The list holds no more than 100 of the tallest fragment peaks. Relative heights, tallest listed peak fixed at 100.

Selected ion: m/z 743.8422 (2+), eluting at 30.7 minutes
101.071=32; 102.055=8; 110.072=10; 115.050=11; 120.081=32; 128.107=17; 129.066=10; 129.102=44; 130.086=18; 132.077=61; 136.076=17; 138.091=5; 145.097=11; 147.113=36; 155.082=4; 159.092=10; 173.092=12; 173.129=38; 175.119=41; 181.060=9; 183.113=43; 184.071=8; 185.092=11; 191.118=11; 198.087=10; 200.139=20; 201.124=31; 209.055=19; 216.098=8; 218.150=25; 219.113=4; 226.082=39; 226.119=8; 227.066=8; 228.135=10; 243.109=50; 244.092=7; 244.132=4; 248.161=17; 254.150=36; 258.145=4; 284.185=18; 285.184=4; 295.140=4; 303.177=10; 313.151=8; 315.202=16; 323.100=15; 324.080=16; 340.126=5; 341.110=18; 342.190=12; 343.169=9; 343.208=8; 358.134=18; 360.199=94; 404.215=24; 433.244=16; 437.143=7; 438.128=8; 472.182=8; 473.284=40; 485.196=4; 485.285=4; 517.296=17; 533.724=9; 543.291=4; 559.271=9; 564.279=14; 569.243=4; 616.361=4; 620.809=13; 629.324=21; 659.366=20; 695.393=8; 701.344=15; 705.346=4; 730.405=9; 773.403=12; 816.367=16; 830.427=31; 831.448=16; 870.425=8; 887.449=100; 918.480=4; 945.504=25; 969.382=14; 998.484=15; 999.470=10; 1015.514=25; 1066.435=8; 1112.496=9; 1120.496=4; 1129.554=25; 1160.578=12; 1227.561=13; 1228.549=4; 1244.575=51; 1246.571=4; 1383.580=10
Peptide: NQN[Deamidated]NQGGNWLGQR
Estimated probability: 99%
Calculated mass: 1485.6709 Da
Precursor mass error: -0.7 ppm
Explained intensity: 40%
Bond coverage: 11 of 12
Protein match: Eukaryotic translation initiation factor 3 subunit C (eIF3c, A1ZAX1)
Position in protein: 864-876
Order taken from the database: N1-Q2
Labelled peaks:
175.119  y1
303.177  y2
360.199  y3
473.284  y4
659.366  y5
773.403  y6
830.427  y7
887.449  y8
1015.514  y9
1129.554  y10
1244.575  y11
243.109  b2
358.134  b3
472.182  b4
342.190  y3-H2O
343.169  y3-NH3
870.425  y8-NH3
998.484  y9-NH3
1227.561  y11-NH3
226.082  b2-NH3
340.126  b3-H2O
341.110  b3-NH3
101.071  imm Q
159.092  imm W

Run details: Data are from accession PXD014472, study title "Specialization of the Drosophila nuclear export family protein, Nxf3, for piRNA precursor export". The sample was taken from Drosophila melanogaster. Sample details: strain: w1118; material: ovary; genotype: wild type (control); time: 3-5 days old; treatment: Nxf3 immunoprecipitation; extract: anti-Nxf3 immunoprecipitate, on-bead trypsin digest. Cleaved with trypsin. Data were collected with HCD fragmentation on Q Exactive HF.